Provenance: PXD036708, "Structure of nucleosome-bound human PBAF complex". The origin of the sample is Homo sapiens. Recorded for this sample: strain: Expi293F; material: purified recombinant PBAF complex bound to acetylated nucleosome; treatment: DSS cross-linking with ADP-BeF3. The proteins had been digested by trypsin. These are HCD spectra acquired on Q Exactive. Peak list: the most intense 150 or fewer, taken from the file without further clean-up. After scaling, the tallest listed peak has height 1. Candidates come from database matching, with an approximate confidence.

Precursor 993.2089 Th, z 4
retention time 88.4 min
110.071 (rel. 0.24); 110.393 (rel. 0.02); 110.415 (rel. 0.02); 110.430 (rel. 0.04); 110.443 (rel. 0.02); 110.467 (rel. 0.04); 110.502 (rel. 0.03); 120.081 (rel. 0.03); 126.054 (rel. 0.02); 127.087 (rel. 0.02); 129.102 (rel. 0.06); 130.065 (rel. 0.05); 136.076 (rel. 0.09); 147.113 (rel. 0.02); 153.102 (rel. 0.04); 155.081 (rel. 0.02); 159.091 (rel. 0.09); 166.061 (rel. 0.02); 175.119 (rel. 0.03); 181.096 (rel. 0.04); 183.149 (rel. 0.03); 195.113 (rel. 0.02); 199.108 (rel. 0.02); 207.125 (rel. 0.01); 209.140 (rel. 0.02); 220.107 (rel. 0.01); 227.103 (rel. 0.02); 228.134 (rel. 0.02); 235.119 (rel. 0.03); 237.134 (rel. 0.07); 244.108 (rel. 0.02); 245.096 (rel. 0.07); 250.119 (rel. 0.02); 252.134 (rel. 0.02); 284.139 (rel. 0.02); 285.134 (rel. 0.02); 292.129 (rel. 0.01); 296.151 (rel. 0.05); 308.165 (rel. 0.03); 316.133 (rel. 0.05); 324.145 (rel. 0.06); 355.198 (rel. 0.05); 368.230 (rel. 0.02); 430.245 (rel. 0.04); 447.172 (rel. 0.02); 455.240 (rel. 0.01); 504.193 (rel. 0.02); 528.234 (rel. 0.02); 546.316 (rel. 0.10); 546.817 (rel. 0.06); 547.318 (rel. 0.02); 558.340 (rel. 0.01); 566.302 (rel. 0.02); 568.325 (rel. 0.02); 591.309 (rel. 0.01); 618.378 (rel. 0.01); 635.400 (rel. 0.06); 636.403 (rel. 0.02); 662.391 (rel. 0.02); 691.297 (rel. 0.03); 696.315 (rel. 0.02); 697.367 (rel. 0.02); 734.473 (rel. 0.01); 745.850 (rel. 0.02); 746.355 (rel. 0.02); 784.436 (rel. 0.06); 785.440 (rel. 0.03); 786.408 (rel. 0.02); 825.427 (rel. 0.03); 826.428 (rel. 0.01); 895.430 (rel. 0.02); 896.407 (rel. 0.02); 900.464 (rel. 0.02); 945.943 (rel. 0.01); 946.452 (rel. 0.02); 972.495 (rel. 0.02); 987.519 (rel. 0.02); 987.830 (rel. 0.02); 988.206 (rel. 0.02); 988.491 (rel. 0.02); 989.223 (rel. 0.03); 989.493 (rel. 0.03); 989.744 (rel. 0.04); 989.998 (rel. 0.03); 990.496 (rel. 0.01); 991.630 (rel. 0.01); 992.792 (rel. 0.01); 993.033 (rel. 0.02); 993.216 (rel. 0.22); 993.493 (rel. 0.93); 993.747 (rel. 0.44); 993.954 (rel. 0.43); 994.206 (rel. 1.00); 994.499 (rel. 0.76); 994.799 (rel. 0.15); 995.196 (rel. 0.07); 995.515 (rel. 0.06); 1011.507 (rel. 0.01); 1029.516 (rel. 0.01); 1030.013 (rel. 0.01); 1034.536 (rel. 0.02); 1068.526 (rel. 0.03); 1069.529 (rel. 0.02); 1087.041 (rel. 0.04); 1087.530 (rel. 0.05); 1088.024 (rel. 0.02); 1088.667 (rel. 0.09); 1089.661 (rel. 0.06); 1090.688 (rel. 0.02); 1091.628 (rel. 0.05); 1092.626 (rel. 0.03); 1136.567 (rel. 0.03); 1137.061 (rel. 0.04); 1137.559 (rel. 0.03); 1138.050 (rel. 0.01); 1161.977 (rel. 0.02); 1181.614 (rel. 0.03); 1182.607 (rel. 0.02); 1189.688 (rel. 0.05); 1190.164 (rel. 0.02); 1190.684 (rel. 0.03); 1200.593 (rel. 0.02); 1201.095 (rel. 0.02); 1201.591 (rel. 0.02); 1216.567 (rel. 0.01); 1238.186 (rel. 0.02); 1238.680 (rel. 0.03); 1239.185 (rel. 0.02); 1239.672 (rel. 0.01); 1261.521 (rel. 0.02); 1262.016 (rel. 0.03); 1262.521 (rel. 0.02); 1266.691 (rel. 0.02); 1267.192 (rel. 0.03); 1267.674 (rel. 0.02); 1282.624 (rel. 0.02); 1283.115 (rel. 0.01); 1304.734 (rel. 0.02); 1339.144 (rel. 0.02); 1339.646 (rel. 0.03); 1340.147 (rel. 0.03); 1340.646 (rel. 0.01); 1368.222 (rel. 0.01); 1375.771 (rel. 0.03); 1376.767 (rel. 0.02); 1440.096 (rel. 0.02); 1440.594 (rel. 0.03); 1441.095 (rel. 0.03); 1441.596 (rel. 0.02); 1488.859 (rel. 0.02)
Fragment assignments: [(147.113, "y1"), (430.245, "y3"), (558.340, "y4"), (784.436, "y6"), (1091.628, "y9"), (546.316, "y9(2+)"), (989.493, "y17(2+)"), (324.145, "b2"), (528.234, "b4"), (691.297, "b5"), (1261.521, "b21(2+)"), (1440.096, "b24(2+)"), (129.102, "y1-H2O"), (296.151, "a2"), (355.198, "internal PEK"), (662.391, "internal PPIPEK"), (110.071, "Imm-H"), (120.081, "Imm-F"), (136.076, "Imm-Y"), (159.091, "Imm-W"), (546.817, "y9(2+) M+1"), (547.318, "y9(2+) M+2"), (785.440, "y6 M+1"), (989.998, "y17(2+) M+1"), (990.496, "y17(2+) M+2"), (1092.626, "y9 M+1"), (1262.016, "b21(2+) M+1"), (1262.521, "b21(2+) M+2"), (1440.594, "b24(2+) M+1"), (1441.095, "b24(2+) M+2"), (1441.596, "b24(2+) M+3")]
ID: HWGFYPDSYDTWVHSNDVDAEIEDPPIPEKPWK
Probability: 90%
Also possible: -
Modified residues: none | Error: +2.7 ppm | Protein: SWI/SNF complex subunit SMARCC1 (SMARCC1, Q92922) | Protein positions: 232-264 | Measured neutral mass: 3968.806 Da